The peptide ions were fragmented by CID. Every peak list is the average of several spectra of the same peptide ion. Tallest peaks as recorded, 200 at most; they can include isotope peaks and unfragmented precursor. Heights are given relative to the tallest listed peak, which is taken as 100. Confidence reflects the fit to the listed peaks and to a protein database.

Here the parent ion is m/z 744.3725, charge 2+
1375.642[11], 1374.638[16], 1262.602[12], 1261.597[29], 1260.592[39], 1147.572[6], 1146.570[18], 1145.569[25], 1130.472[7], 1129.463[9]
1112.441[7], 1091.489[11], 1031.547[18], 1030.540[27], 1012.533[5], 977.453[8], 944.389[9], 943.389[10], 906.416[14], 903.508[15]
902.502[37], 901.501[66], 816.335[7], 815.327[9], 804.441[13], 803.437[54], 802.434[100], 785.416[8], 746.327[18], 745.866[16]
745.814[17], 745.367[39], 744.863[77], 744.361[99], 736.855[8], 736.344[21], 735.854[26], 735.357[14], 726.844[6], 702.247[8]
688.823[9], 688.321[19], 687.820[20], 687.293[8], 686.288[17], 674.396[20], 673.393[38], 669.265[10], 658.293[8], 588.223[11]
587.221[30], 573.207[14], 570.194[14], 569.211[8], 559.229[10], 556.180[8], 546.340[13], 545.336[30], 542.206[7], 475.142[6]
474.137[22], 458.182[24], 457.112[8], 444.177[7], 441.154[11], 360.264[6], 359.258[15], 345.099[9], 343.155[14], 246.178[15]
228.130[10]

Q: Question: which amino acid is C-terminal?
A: Lysine (K)

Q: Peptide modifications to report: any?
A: The answer is no.

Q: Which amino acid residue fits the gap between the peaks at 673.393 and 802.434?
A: Between the peaks lies a gap of 129.041, matching glutamate (E), for which the residue mass is 129.043.

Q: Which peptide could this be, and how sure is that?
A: INDDEVEQWIVK, probability 99%

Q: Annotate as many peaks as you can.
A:
mz,ion
246.18,y2+
359.26,y3+
545.34,y4+
673.39,y5+
802.43,y6+
901.50,y7+
1030.54,y8+
1145.57,y9+
1260.59,y10+
1374.64,y11+
687.82,y11++
228.13,b2+
343.16,b3+
458.18,b4+
587.22,b5+
686.29,b6+
815.33,b7+
943.39,b8+
1129.46,b9+
1012.53,y8-H2O+
441.15,b4-NH3+
569.21,b5-H2O+
570.19,b5-NH3+
669.27,b6-NH3+
1112.44,b9-NH3+
559.23,a5+
658.29,a6+
735.36,p-H2O++
735.85,p-NH3++
744.36,p++
345.10,internal-NDD
444.18,internal-EQW
474.14,internal-NDDE
360.26,y3+ iso1
475.14,internal-NDDE iso1
546.34,y4+ iso1
588.22,b5+ iso1
674.40,y5+ iso1
687.29,b6+ iso1
688.32,y11++ iso1
688.82,y11++ iso2
736.34,p-NH3++ iso1
736.86,p-NH3++ iso2
744.86,p++ iso1
745.37,p++ iso2
745.87,p++ iso3
803.44,y6+ iso1
804.44,y6+ iso2
816.34,b7+ iso1
902.50,y7+ iso1
903.51,y7+ iso2
944.39,b8+ iso1
1031.55,y8+ iso1
1130.47,b9+ iso1
1146.57,y9+ iso1
1147.57,y9+ iso2
1261.60,y10+ iso1
1262.60,y10+ iso2
1375.64,y11+ iso1

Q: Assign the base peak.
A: At m/z 802.434: y6+, corresponding to the last 6 residues (EQWIVK), charge 1+.

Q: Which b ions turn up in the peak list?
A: b2, b3, b4, b5, b6, b7, b8 and b9.

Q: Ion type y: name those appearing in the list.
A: y2, y3, y4, y5, y6, y7, y8, y9, y10 and y11.

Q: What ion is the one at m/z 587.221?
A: The ion b5+ gives the peak at m/z 587.221; it corresponds to the first 5 residues (INDDE), charge 1+.